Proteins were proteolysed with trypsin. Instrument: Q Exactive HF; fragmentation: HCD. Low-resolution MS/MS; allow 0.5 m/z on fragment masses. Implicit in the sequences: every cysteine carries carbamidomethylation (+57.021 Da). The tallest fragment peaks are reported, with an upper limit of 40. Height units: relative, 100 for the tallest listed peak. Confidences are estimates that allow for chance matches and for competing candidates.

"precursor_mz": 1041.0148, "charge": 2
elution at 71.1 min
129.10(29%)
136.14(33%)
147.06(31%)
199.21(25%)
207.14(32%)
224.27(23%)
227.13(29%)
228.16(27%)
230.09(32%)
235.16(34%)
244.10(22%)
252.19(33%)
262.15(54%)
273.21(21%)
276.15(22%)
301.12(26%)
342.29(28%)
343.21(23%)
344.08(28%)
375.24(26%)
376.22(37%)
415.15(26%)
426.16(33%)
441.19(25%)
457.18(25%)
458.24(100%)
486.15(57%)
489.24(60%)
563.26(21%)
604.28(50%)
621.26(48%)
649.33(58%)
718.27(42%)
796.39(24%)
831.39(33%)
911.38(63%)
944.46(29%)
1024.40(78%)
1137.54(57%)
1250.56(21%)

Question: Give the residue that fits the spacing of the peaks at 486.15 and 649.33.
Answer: A gap of 163.18 fits tyrosine (Y), residue mass 163.06.

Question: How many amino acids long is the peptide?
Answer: Residues: 17.

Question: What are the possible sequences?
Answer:
1) AYNHYFDLIIINDNLDK (confidence 99%)

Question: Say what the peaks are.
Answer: 129.10 is y1-H2O, 136.14 is immonium Y, 147.06 is y1, 207.14 is a2, 235.16 is b2, 244.10 is y2-H2O, 262.15 is y2, 375.24 is y3, 458.24 is a4, 486.15 is b4, 489.24 is y4, 604.28 is y5, 621.26 is a5, 649.33 is b5, 718.27 is y6, 796.39 is b6, 831.39 is y7, 911.38 is b7, 944.46 is y8, 1024.40 is b8, 1137.54 is b9, 1250.56 is b10